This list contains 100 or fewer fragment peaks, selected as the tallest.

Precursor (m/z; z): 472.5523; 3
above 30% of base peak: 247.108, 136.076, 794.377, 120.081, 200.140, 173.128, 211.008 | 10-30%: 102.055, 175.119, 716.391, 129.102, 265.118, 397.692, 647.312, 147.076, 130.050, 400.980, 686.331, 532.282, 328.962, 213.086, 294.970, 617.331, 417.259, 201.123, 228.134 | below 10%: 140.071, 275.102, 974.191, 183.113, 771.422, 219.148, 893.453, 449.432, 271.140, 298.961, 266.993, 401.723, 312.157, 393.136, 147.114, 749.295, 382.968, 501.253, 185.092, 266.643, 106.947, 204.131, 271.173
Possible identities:
  EYETVFDDNKR | 99%
Mods: none | Molecular formula: C61H90N16O23 | Calculated monoisotopic mass: 1414.6365 Da | Precursor mass error: -1.0 ppm | Backbone bonds with an ion: 6 of 10 | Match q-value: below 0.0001 | Precursor neutral mass: 1414.635 Da
Fragment annotation: {"136.076": "imm Y", "794.377": "y6+", "120.081": "imm F", "102.055": "a1+", "175.119": "y1+", "265.118": "a2+", "397.692": "y6++", "647.312": "y5+", "532.282": "y4+", "417.259": "y3+", "275.102": "b2-H2O+", "893.453": "y7+", "266.643": "y4++"}

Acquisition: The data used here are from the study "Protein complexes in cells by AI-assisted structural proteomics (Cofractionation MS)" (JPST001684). Sample: Bacillus subtilis subsp. subtilis str. 168. Sample details: strain: 168. Digestion was done with trypsin. Spectra were acquired on Q Exactive.